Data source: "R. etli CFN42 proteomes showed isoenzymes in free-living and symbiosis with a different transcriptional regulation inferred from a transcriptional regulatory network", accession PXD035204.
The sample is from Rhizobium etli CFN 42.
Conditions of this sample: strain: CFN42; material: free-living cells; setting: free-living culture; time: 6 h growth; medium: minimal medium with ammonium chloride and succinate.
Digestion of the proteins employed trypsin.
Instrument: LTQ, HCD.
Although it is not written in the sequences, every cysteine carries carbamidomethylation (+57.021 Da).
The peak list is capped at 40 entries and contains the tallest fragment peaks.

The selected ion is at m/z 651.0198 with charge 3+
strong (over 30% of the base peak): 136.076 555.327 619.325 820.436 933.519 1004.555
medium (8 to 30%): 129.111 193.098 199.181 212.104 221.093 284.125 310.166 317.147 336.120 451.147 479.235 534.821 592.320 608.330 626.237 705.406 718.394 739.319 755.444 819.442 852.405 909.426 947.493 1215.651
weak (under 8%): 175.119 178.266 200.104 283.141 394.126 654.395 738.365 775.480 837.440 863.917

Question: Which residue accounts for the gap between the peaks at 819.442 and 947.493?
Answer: The observed gap, 128.051, agrees with the residue mass of glutamine (Q), 128.059.

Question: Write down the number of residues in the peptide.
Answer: The peptide has 17 residues.

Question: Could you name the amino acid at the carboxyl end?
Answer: R, arginine.

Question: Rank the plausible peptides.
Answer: NNIHIIDLAQTVPM[+15.9949]LSR (99%)

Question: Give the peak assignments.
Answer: y1 175.119; y5 619.325; y5²⁺ 310.166; y6 718.394; y7 819.442; y8 947.493; b4 479.235; b5 592.320; b6 705.406; b7 820.436; b8 933.519; b9 1004.555; y5-CH4SO 555.327; y6-CH4SO 654.395; y7-CH4SO 755.444; b11-H2O 1215.651; b11-H2O²⁺ 608.330; AQ internal 200.104